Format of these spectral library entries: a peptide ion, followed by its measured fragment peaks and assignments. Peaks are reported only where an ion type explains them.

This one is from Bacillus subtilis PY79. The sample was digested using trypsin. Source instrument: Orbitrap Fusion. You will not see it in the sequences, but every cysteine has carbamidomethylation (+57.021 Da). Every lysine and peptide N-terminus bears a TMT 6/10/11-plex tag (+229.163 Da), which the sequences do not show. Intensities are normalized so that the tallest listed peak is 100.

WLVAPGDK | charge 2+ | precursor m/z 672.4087
159.09 / 10 "immonium W"
230.17 / 99 "cleaved tag"
376.28 / 58 "y1"
388.26 / 19 "a1"
416.25 / 52 "b1"
491.30 / 5 "y2"
501.34 / 11 "a2"
529.34 / 61 "b2"
548.33 / 5 "y3"
600.41 / 7 "a3"
628.40 / 54 "b3"
645.38 / 100 "y4"
699.44 / 38 "b4"
716.42 / 45 "y5"
815.49 / 19 "y6"
928.57 / 16 "y7"
968.54 / 8 "b7"
Confidence: 0.99

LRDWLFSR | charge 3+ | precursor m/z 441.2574
112.09 / 10 "immonium R-NH3"
120.08 / 37 "immonium F"
158.09 / 16 "y1-NH3"
175.12 / 44 "y1"
230.17 / 27 "cleaved tag"
245.13 / 24 "y2-NH3"
262.15 / 17 "y2"
272.18 / 13 "int. WL-CO"
300.17 / 11 "int. WL"
343.26 / 19 "b1"
392.19 / 17 "y3-NH3"
409.22 / 65 "y3"
482.33 / 16 "b2-NH3"
499.36 / 37 "b2"
522.31 / 46 "y4"
597.36 / 82 "b3-NH3"
614.39 / 100 "b3"
708.39 / 66 "y5"
772.47 / 10 "a4"
783.44 / 21 "b4-NH3"
800.46 / 26 "b4"
823.41 / 22 "y6"
885.56 / 58 "a5"
913.55 / 26 "b5"
962.49 / 16 "y7-NH3"
1321.76 / 69 "precursor"
Confidence: 0.99